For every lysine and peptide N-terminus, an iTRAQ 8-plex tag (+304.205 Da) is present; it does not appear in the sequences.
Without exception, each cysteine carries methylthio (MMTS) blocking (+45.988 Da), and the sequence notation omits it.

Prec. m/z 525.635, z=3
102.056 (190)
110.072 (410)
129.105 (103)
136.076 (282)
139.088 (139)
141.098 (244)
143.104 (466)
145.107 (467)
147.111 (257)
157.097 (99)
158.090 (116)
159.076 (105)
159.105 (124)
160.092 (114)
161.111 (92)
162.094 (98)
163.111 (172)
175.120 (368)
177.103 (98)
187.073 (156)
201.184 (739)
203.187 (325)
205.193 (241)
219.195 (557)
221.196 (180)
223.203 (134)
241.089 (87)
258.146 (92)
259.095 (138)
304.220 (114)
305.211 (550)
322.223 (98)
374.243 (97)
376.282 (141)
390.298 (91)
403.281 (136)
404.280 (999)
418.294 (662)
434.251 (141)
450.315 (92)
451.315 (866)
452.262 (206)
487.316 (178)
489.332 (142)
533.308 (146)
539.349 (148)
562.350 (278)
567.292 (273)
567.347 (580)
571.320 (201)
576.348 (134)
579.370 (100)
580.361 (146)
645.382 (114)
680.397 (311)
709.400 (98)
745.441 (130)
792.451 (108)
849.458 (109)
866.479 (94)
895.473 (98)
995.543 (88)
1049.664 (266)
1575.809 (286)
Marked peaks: 102.06 = imm. E; 136.08 = imm. Y; 305.21 = cleaved tag; 376.28 = a1; 404.28 = b1; 451.32 = y1; 539.35 = a2; 562.35 = y2-H2O; 567.35 = b2; 580.36 = y2; 709.40 = y3; 866.48 = b5; 895.47 = y5; 995.54 = b6
Match: VYIGEEEK, probability 0.99
Modifications: only the fixed ones
Elemental formula: C57[13C]14H115N15[15N]2O22
Theoretical neutral mass: 1573.8813 Da
Explained intensity: 31%
Bond coverage: 6 of 7
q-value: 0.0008
Measured neutral mass: 1573.883 Da
Order taken from the database: G4-E5

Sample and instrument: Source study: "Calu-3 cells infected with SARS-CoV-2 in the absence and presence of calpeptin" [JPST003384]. The sample analysed here came from Homo sapiens. Experimental condition: strain: Calu-3; material: cells. The peptides result from digestion with trypsin. These spectra were measured on TripleTOF 5600.